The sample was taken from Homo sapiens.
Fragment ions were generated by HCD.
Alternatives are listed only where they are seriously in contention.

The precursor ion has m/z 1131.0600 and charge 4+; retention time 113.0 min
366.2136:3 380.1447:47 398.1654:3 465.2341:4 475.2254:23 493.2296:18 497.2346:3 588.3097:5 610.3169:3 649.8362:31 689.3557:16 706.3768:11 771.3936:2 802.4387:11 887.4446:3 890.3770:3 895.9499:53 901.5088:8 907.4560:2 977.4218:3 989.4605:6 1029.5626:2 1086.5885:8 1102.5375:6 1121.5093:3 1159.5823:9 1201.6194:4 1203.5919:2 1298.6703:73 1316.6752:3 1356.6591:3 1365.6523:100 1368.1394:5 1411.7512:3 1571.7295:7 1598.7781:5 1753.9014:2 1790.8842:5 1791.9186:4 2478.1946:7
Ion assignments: 475.2254 -> y4, 588.3097 -> y5 +I, 689.3557 -> y6 +T, 802.4387 -> y7 +I, 901.5088 -> y8 +V, 1029.5626 -> y9 +Q, 1086.5885 -> y10 +G, 1201.6194 -> y11 +D, 1298.6703 -> y12 +P, 649.8362 -> y12(2+), 1411.7512 -> y13 +L, 706.3768 -> y13(2+), 1790.8842 -> y16 +SYE, 895.9499 -> y16(2+), 887.4446 -> y16-NH3(2+), 1159.5823 -> y21-NH3(2+), 380.1447 -> int(SYE), 398.1654 -> int(PDGQ), 493.2296 -> int(SYEL), 497.2346 -> int(PDGQV), 610.3169 -> int(PDGQVI)
Rank 1: (+43.01)-KLC(+57.02)YVALDFEQEMATVASSSSLEKSYELPDGQVITIGNER (prob. 0.90)
Elemental formula: C195H310N50O69S2; Precursor error: +8.4 ppm; Bonds covered: 11 of 39; Protein: POTE ankyrin domain family member F (POTEF, A5A3E0); Protein positions: 915-954; Measured neutral mass: 4520.211 Da; Residues the ladder does not order: K1-K24, S25-E27, G37-R40